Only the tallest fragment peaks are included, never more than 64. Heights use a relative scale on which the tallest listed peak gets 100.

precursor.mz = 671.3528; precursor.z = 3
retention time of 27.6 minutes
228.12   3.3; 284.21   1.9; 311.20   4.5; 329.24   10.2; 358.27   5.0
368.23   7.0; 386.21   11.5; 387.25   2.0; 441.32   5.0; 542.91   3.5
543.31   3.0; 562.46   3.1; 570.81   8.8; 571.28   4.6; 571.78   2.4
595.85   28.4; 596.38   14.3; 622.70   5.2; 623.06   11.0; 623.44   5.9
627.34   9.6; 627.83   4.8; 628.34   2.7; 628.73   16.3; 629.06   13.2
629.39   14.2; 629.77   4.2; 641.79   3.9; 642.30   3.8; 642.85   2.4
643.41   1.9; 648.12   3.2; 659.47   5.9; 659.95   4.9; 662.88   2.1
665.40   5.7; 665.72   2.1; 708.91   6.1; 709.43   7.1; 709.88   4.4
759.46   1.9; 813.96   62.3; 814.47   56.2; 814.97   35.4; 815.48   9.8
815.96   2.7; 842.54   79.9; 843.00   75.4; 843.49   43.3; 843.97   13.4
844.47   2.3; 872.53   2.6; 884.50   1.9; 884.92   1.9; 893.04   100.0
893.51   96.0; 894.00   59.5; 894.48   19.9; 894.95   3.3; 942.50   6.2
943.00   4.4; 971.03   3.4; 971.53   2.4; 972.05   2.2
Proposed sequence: AGVTGPLYLGSDTHALSGPAK
Posterior probability: 0.99
Calculated mass: 2011.0375 Da
Precursor mass error: -0.4 ppm
Explained intensity: 40%
Bonds covered: 8 of 20
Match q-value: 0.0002
Protein: Phosphoglucomutase, alpha-D-glucose phosphate-specific (Blon_2184, B7GN89)
Protein positions: 74-94
Taxon: Bifidobacterium longum
Peak identities: 570.81 [y12^2+] | 627.34 [y13^2+] | 708.91 [y14^2+] | 813.96 [y16^2+] | 842.54 [y17^2+] | 893.04 [y18^2+] | 595.85 [y18^3+] | 942.50 [y19^2+] | 628.73 [y19^3+] | 971.03 [y20^2+] | 228.12 [b3] | 329.24 [b4] | 386.21 [b5] | 596.38 [b7] | 759.46 [b8] | 872.53 [b9] | 311.20 [b4-H2O] | 368.23 [b5-H2O] | 387.25 [b5 iso1]

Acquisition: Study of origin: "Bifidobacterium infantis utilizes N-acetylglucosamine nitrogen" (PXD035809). Species listed for the study: Bifidobacterium longum subsp. infantis and Bifidobacterium longum subsp. infantis ATCC 15697 = JCM 1222 = DSM 20088. Experimental condition: strain: ATCC 15697 (UMA 272); material: cells; medium: modified MRS with L-cysteine 0.03% only; time: mid-exponential phase. The peptides result from digestion with trypsin. Instrument for these spectra: Orbitrap Fusion. Fragment m/z values are accurate only to about 0.5.